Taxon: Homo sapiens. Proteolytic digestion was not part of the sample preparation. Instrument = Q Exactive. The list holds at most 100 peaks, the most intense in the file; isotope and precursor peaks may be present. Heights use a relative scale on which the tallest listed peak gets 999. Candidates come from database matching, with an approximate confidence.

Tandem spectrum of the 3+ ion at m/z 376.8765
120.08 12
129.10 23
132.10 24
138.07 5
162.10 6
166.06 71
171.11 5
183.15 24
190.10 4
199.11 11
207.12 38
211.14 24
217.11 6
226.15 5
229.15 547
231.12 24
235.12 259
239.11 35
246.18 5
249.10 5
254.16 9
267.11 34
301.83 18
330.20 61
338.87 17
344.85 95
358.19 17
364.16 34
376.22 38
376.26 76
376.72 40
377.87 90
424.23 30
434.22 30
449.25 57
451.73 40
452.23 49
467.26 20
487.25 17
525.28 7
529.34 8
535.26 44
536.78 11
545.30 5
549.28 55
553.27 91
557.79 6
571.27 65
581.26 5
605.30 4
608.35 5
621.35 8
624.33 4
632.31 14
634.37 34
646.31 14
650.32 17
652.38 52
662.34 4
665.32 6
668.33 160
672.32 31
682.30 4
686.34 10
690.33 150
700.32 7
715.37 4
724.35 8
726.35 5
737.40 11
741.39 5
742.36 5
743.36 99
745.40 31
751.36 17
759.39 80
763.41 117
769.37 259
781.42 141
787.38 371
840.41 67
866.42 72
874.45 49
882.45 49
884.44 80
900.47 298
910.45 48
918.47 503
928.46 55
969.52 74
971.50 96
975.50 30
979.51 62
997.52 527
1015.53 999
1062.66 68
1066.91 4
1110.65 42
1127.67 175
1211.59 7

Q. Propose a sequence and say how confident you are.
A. IPHEGKHTPL
ID confidence: 0.99

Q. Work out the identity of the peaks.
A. y1 = 132.10, y2 = 229.15, y3 = 330.20, y4 = 467.26, y6 = 652.38, y7 = 781.42, y8 = 918.47, y9 = 1015.53, b2 = 211.14, b8 = 900.47, b9 = 997.52, y4-18 = 449.25, y6-18 = 634.37, y7-18 = 763.41, b8-18 = 882.45, b9-18 = 979.51, a2 = 183.15, internal TP-28 = 171.11, internal TP = 199.11, internal PH-28 = 207.12, internal PH = 235.12, internal HT = 239.11, internal HE-18 = 249.10, internal HE = 267.11, internal PHE = 364.16, internal GKHT = 424.23, internal HEGK = 452.23, internal PHEGK = 549.28, internal PHEGKH = 686.34